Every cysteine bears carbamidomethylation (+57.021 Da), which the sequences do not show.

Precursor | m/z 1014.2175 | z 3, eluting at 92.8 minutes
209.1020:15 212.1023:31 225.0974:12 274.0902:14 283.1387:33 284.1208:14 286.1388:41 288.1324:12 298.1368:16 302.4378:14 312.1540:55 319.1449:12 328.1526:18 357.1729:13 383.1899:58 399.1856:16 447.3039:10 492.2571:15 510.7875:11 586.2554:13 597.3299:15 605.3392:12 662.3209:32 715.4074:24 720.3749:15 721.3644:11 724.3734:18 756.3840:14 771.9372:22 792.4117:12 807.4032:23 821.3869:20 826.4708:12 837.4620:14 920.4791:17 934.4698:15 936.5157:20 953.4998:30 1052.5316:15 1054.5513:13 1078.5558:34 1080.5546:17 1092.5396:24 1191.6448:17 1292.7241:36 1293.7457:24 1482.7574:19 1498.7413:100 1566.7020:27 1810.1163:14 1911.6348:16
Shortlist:
1) LLSHCLLVTLAAHLPAEFTPAVH[+15.9949]ASLDK (prob. 25%)
2) LLSHCLLVTLAAHLPAEFTP[+15.9949]AVHASLDK (prob. 10%)
The peaks do not settle the modification site.
Neutral mass: 3039.631 Da
Assignments (best match):
209.1020 15 ?
212.1023 31 ?
225.0974 12 ?
274.0902 14 ?
283.1387 33 ?
284.1208 14 ?
286.1388 41 ?
288.1324 12 ?
298.1368 16 internal-PAE
302.4378 14 ?
312.1540 55 ?
319.1449 12 ?
328.1526 18 ?
357.1729 13 ?
383.1899 58 ?
399.1856 16 ?
447.3039 10 ?
492.2571 15 ?
510.7875 11 ?
586.2554 13 ?
597.3299 15 ?
605.3392 12 ?
662.3209 32 ?
715.4074 24 b13++
720.3749 15 ?
721.3644 11 ?
724.3734 18 b6
756.3840 14 ?
771.9372 22 b14++
792.4117 12 ?
807.4032 23 ?
821.3869 20 ?
826.4708 12 ?
837.4620 14 b7
920.4791 17 ?
934.4698 15 ?
936.5157 20 b8
953.4998 30 y9
1052.5316 15 ?
1054.5513 13 y10
1078.5558 34 ?
1080.5546 17 ?
1092.5396 24 ?
1191.6448 17 ?
1292.7241 36 b12
1293.7457 24 ?
1482.7574 19 ?
1498.7413 100 y14
1566.7020 27 ?
1810.1163 14 ?
1911.6348 16 ?

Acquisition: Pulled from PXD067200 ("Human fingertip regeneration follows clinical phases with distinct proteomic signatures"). Organism(s): Homo sapiens. Sample details: material: wound fluid; clinical group: fingertip amputation wound; treatment: silicone finger cap. Digestion protease: trypsin. Acquisition instrument: Q Exactive HF.